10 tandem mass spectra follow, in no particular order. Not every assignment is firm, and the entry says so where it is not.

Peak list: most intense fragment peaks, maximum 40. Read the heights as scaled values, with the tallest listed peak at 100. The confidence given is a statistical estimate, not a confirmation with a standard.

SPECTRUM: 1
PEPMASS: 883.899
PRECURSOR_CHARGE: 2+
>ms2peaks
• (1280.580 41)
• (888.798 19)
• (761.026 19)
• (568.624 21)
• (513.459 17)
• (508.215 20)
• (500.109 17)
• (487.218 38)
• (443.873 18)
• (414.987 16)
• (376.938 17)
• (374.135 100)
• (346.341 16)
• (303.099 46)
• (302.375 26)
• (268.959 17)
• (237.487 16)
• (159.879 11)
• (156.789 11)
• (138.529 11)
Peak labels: {"508.215": "y4", "1280.580": "y11", "303.099": "b2", "374.135": "b3", "487.218": "b4"}
Rank 1: [Acetyl]-MEAIDELSQLSDSMR
Chance of being right: 0.90
Other possibilities: none close
Modifications: acetylation on the N-terminus; Residues whose order the peaks leave open: M1-E2, D5-S11, D12-R15

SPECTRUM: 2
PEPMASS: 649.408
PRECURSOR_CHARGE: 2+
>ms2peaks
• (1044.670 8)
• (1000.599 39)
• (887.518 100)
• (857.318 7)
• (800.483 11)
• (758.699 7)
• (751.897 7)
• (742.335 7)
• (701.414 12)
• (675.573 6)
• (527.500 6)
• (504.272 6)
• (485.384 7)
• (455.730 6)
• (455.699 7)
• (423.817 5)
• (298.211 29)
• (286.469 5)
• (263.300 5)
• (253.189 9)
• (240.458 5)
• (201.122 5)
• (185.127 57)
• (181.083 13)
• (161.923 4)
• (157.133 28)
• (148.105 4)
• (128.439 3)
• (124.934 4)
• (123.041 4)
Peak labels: {"701.414": "y6", "800.483": "y7", "887.518": "y8", "1000.599": "y9", "185.127": "b2", "298.211": "b3", "157.133": "a2", "201.122": "int IS"}
Rank 1: AIIISVIDNLVK
Chance of being right: 0.90
Other possibilities: none close
Modifications: none; Residues whose order the peaks leave open: A1-I2, I7-K12

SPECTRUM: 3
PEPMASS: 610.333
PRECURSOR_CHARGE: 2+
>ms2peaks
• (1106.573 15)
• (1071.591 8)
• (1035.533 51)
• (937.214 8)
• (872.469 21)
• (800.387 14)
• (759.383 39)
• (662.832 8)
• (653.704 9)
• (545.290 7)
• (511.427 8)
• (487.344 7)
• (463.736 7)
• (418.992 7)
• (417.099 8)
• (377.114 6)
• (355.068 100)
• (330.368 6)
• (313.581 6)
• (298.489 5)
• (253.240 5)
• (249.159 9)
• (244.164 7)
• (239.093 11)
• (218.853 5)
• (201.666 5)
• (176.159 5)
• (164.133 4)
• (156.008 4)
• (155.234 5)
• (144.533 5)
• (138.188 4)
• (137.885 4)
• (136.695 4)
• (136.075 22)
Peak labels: {"244.164": "y2", "545.290": "y5", "759.383": "y7", "872.469": "y8", "1035.533": "y9", "1106.573": "y10", "136.075": "imm. Y"}
Rank 1: IAYIDVVDSPK
Chance of being right: 0.99
Other possibilities: none close
Modifications: none; Residues whose order the peaks leave open: D5-V6, V7-S9, P10-K11

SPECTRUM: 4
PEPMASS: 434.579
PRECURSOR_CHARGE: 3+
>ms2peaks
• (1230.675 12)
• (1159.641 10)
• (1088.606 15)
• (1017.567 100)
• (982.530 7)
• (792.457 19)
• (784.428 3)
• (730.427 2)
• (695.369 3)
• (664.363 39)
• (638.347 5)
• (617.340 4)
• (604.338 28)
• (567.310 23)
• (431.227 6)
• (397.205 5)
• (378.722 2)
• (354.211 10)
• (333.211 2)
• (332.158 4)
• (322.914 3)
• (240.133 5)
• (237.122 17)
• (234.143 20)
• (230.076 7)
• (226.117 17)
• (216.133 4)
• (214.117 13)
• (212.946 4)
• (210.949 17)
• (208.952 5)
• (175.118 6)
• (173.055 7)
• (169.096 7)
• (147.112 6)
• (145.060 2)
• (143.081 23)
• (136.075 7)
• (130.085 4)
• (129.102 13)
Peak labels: {"147.112": "y1", "234.143": "y2", "333.211": "y3", "567.310": "y5", "664.363": "y6", "792.457": "y7", "1017.567": "y9", "1088.606": "y10", "1159.641": "y11", "1230.675": "y12", "143.081": "b2", "214.117": "b3", "129.102": "y1-H2O", "130.085": "y1-NH3", "216.133": "y2-H2O", "169.096": "int AP", "226.117": "int PQ", "240.133": "int AAP", "332.158": "int PAY", "354.211": "int PQK", "431.227": "int PAYV", "136.075": "imm. Y"}
Rank 1: AAAAPQKPAYVSK
Chance of being right: 0.99
Other possibilities: none close
Modifications: none; Residues whose order the peaks leave open: P5-Q6, A9-Y10

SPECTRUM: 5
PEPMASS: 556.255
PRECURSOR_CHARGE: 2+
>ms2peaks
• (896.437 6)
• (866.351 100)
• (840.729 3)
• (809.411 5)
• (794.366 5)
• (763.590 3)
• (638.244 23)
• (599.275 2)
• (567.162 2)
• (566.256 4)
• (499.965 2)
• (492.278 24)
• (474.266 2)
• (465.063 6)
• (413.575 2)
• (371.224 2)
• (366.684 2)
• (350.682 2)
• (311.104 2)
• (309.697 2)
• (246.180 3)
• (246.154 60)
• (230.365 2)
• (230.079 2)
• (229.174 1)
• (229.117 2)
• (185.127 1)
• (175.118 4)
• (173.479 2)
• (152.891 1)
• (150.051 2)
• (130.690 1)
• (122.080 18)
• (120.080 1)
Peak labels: -
Rank 1: not identified

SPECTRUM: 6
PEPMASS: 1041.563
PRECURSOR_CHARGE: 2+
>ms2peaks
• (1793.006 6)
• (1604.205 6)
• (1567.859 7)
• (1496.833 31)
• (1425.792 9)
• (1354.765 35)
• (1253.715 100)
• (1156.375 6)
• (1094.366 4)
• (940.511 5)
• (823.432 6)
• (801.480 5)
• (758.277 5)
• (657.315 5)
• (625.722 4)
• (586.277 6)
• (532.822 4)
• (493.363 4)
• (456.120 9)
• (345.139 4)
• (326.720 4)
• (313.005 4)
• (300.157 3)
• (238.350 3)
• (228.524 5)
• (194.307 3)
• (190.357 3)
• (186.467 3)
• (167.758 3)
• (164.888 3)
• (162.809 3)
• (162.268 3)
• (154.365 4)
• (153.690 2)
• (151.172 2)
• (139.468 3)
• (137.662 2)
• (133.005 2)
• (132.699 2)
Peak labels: {"801.480": "y7", "1253.715": "y12", "1354.765": "y13", "1425.792": "y14", "1496.833": "y15", "1567.859": "y16", "345.139": "b4", "586.277": "b7", "657.315": "b8"}
Rank 1: GDTAVAAAATPGANIAELIISR
Chance of being right: 0.90
Other possibilities: none close
Modifications: none; Residues whose order the peaks leave open: G1-A4, V5-A6, P11-I15, A16-R22

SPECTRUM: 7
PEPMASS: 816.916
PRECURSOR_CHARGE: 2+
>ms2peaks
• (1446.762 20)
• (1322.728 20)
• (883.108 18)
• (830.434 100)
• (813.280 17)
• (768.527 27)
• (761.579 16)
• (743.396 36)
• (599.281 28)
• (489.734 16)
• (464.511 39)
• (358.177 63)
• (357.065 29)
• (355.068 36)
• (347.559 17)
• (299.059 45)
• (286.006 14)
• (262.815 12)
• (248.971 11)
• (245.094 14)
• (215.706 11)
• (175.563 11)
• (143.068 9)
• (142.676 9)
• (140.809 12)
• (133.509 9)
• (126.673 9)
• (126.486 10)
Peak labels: {"743.396": "y7", "830.434": "y8", "245.094": "b2", "358.177": "b3", "599.281": "b6-H2O"}
Rank 1: [Acetyl]-AMLSTASVSGSVDLPR
Chance of being right: 0.90
Other possibilities: none close
Modifications: acetylation on the N-terminus; Residues whose order the peaks leave open: A1-M2, S4-V8, G10-R16

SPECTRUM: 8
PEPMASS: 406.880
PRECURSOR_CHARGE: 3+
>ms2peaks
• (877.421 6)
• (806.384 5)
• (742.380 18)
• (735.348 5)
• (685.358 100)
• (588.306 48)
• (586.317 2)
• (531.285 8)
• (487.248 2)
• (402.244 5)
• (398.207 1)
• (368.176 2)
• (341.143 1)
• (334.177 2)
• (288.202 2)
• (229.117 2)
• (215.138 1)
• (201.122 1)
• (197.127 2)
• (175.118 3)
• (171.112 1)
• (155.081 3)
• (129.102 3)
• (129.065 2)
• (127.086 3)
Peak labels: {"735.348": "y6", "368.176": "y6(2+)", "806.384": "y7", "877.421": "y8", "129.102": "y1-H2O", "215.138": "a2"}
Rank 1: ELVAASEDEKK
Chance of being right: 0.90
Other possibilities: none close
Modifications: none; Residues whose order the peaks leave open: E1-V3, S6-K11

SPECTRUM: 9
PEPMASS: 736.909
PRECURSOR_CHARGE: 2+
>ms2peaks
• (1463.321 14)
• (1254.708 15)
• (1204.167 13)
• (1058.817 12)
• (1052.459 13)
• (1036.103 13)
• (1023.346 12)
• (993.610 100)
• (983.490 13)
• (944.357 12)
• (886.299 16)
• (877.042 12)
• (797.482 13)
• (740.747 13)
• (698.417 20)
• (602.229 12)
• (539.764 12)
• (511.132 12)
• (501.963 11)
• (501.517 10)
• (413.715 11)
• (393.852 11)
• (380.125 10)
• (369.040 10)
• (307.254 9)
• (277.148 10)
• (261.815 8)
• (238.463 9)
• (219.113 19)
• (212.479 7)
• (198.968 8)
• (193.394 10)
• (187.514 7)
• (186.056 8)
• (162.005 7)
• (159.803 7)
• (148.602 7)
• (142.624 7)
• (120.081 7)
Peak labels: {"698.417": "y6", "797.482": "y7", "993.610": "y9", "1254.708": "y12", "219.113": "b2", "120.081": "imm. F"}
Rank 1: AFSSSPVVPLAIER
Chance of being right: 0.90
Other possibilities: none close
Modifications: none; Residues whose order the peaks leave open: A1-F2, P6-V7, P9-R14

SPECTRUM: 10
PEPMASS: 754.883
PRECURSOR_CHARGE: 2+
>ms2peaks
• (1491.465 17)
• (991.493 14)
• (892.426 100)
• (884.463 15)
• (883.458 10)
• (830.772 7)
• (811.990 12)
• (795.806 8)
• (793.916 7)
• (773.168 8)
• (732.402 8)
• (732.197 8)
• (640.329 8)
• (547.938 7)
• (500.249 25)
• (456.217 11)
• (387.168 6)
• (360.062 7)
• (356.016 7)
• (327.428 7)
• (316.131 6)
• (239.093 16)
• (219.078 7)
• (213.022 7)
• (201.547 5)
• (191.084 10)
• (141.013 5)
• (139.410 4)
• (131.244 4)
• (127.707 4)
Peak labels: {"892.426": "y7", "991.493": "y8", "219.078": "b2", "500.249": "b5-H2O", "191.084": "a2"}
Rank 1: SMLSVVPFNDMLR
Chance of being right: 0.90
Other possibilities: none close
Modifications: none; Residues whose order the peaks leave open: S1-M2, L3-V5, P7-R13

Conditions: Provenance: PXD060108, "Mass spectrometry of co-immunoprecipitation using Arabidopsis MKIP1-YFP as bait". Organism of origin: Arabidopsis thaliana. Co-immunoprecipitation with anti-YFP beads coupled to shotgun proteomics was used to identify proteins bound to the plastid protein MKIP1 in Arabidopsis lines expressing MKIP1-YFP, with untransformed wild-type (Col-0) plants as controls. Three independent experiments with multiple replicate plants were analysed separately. The digestion used trypsin. MS/MS acquired on Q Exactive. Fragment peaks have been charge-reduced to 1+ wherever their charge could be determined.